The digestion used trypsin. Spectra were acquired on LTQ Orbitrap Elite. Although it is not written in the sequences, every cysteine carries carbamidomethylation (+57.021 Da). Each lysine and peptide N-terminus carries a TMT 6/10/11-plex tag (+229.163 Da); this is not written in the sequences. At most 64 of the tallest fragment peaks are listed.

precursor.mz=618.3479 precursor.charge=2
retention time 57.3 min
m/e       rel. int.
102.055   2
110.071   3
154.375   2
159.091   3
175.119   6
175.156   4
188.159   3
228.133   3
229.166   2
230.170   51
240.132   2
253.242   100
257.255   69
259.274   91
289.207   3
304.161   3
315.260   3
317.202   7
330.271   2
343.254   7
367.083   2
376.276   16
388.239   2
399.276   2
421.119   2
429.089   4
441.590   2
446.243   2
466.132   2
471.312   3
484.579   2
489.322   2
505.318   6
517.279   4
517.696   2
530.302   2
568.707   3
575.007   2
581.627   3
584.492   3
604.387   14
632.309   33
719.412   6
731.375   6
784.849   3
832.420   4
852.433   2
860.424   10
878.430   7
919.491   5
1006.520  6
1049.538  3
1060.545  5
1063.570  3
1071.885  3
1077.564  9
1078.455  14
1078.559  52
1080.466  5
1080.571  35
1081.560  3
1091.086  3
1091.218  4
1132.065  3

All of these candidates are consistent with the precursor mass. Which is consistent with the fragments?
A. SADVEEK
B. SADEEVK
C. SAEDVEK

C, peptide SAEDVEK.

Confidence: near certain, 99%
Marked peaks: 102.055 [imm E], 230.170 [tag ion], 289.207 [a1], 317.202 [b1], 376.276 [y1], 388.239 [b2], 505.318 [y2], 517.279 [b3], 604.387 [y3], 632.309 [b4], 719.412 [y4], 731.375 [b5], 832.420 [a6], 860.424 [b6], 919.491 [y6]